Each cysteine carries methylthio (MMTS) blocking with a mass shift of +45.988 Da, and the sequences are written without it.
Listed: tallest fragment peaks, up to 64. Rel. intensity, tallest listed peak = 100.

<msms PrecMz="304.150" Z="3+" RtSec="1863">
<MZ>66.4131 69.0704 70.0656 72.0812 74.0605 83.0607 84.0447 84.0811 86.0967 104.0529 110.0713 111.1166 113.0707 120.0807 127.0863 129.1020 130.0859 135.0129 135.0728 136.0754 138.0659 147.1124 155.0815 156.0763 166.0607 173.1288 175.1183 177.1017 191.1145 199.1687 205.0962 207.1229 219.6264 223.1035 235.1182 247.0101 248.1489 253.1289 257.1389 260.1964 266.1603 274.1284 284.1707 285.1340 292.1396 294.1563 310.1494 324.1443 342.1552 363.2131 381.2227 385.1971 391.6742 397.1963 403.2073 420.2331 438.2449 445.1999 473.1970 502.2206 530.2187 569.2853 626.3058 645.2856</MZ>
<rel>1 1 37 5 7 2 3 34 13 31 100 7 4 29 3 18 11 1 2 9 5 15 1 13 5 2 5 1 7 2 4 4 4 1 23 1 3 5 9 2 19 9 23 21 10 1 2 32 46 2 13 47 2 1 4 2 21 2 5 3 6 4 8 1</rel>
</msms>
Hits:
- HFGMGPHK: 99%
Modified residues: none
Chemical formula: C41H59N13O9S
Calculated monoisotopic mass: 909.4279 Da
Cleavages seen: 6 of 7
Precursor neutral mass: 909.428 Da
Fragment assignments: 147.1124 (y1 +K), 74.0605 (y1++), 284.1707 (y2 +H), 381.2227 (y3 +P), 191.1145 (y3++), 438.2449 (y4 +G), 219.6264 (y4++), 569.2853 (y5 +M), 626.3058 (y6 +G), 285.1340 (b2 +HF), 342.1552 (b3 +G), 473.1970 (b4 +M), 530.2187 (b5 +G), 129.1020 (y1-H2O), 130.0859 (y1-NH3), 266.1603 (y2-H2O), 363.2131 (y3-H2O), 420.2331 (y4-H2O), 324.1443 (b3-H2O), 257.1389 (a2), 445.1999 (a4), 502.2206 (a5), 127.0863 (int(GP-CO)), 155.0815 (int(GP)), 177.1017 (int(FG-CO)), 205.0962 (int(FG)), 207.1229 (int(PH-CO)), 235.1182 (int(PH)), 292.1396 (int(GPH)), 70.0656 (Imm-P), 84.0811 (Imm-K-NH3), 104.0529 (Imm-M), 110.0713 (Imm-H), 120.0807 (Imm-F)

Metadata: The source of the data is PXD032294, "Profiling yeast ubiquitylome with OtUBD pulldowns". Sample organism: Saccharomyces cerevisiae. The peptides result from digestion with trypsin. The experiment used Q Exactive as its mass spectrometer.